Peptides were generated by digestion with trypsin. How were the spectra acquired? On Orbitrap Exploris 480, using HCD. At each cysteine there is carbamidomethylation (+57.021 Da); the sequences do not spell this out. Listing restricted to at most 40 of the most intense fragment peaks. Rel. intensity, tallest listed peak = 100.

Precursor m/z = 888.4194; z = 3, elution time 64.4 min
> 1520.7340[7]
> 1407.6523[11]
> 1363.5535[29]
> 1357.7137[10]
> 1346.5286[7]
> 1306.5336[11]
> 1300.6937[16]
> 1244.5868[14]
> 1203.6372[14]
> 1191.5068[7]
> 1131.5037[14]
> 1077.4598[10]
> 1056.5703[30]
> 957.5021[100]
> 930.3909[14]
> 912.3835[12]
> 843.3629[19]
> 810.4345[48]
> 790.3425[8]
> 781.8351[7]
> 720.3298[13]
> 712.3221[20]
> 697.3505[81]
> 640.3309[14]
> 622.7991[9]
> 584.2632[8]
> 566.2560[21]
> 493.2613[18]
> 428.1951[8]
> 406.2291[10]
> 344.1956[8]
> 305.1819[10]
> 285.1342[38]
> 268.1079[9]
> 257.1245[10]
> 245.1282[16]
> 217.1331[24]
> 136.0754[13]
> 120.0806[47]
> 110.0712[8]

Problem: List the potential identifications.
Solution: FHPMAQMSFNDGPFVFLGFSTSAK, probability 0.99

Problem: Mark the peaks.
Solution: 110.0712 H immonium, 120.0806 F immonium, 217.1331 internal PF-CO, 245.1282 internal PF, 285.1342 b2, 305.1819 y3, 344.1956 internal PFV, 406.2291 y4, 428.1951 internal PMAQ, 493.2613 y5, 566.2560 b5-H2O, 584.2632 b5, 640.3309 y6, 697.3505 y7, 712.3221 b6, 810.4345 y8, 843.3629 b7, 912.3835 b8-H2O, 930.3909 b8, 957.5021 y9, 1056.5703 y10, 1077.4598 b9, 1191.5068 b10, 1203.6372 y11, 1300.6937 y12, 1306.5336 b11, 1346.5286 b12-NH3, 1357.7137 y13, 1363.5535 b12

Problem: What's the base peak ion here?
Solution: The m/z 957.5021 peak is y9, meaning the last 9 residues (FLGFSTSAK), charge 1+.